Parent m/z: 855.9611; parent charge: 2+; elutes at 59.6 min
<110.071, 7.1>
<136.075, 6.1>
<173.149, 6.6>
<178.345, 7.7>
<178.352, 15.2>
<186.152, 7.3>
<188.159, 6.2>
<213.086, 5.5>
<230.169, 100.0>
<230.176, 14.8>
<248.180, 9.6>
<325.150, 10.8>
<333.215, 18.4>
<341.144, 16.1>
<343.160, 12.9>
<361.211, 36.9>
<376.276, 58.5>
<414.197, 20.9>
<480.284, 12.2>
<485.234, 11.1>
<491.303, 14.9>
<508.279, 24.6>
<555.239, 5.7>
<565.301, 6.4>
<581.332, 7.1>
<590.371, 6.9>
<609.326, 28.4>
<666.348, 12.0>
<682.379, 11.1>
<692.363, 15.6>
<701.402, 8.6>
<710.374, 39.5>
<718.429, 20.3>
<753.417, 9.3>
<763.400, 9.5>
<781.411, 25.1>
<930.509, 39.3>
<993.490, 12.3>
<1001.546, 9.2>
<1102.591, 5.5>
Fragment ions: y1 = 376.276 | y2 = 491.303 | y3 = 590.371 | y4 = 718.429 | y6 = 930.509 | y7 = 1001.546 | y8 = 1102.591 | b1 = 361.211 | b2 = 508.279 | b3 = 609.326 | b4 = 710.374 | b5 = 781.411 | b7 = 993.490 | y4-NH3 = 701.402 | b4-H2O = 692.363 | b5-H2O = 763.400 | a1 = 333.215 | a2 = 480.284 | a3 = 581.332 | a4 = 682.379 | a5 = 753.417 | internal PD = 213.086 | internal PDQ = 341.144 | internal DQV = 343.160 | internal PDQVD = 555.239 | whole tag = 230.169
Rank 1: (+229.16)-MFTTAPDQVDK(+229.16) (confidence 0.99)
Formula: C70[13C]8H125N15[15N]2O23S
Intensity explained: 80%
Bond coverage: 9 of 10
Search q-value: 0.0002
Precursor neutral mass: 1709.908 Da
Residues the ladder does not order: P6-D7

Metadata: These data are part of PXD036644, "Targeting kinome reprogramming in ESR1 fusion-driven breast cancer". Species listed for the study: Homo sapiens and Mus musculus. The sample: material: patient-derived xenograft tumor; clinical group: ER-positive breast cancer; fraction: 04. Protein digestion was performed with trypsin. Note that the data were acquired on LTQ Orbitrap with HCD fragmentation.